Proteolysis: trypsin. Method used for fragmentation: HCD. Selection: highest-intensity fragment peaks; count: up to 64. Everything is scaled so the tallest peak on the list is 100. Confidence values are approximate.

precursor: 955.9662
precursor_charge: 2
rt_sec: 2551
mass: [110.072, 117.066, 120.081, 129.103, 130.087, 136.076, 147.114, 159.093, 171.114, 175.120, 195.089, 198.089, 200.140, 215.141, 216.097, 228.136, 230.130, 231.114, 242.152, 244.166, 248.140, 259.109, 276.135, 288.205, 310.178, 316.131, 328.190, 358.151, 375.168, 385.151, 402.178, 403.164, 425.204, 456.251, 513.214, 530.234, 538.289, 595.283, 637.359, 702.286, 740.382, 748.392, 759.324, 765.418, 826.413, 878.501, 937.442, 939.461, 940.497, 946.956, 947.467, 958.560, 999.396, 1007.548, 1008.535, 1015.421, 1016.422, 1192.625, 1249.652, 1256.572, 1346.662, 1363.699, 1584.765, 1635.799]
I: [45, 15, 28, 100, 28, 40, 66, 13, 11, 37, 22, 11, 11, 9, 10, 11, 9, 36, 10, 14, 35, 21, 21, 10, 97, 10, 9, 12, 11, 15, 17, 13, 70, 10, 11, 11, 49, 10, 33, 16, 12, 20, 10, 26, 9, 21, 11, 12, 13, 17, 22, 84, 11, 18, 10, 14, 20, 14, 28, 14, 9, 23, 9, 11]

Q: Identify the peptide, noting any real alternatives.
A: QFGSQNGGQEIQVIDYK (high, 99%)

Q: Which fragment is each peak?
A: immonium F (120.08) | y1-H2O+ (129.10) | y1-NH3+ (130.09) | immonium Y (136.08) | y1+ (147.11) | int SQ-H2O (198.09) | int QV-CO (200.14) | int SQ (216.10) | int QV (228.14) | int IQ (242.15) | a2+ (248.14) | b2-NH3+ (259.11) | b2+ (276.14) | y2+ (310.18) | b3-NH3+ (316.13) | int VID (328.19) | b4-H2O+ (402.18) | b4-NH3+ (403.16) | y3+ (425.20) | int QVID (456.25) | b5-H2O+ (530.23) | y4+ (538.29) | y5+ (637.36) | b7-NH3+ (702.29) | y6-NH3+ (748.39) | y6+ (765.42) | y7+ (878.50) | prec-H2O++ (946.96) | prec-NH3++ (947.47) | y8+ (1007.55) | b10-H2O+ (1015.42) | b10-NH3+ (1016.42) | y10+ (1192.63) | y11+ (1249.65) | b12-H2O+ (1256.57) | y12-NH3+ (1346.66) | y12+ (1363.70) | y15+ (1635.80)

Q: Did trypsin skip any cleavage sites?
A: None present.

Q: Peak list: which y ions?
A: y1, y2, y3, y4, y5, y6, y7, y8, y10, y11, y12 and y15.

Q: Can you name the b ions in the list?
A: b2.

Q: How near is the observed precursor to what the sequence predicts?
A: With a calculated m/z of 955.9658, the error comes to +0.4 ppm.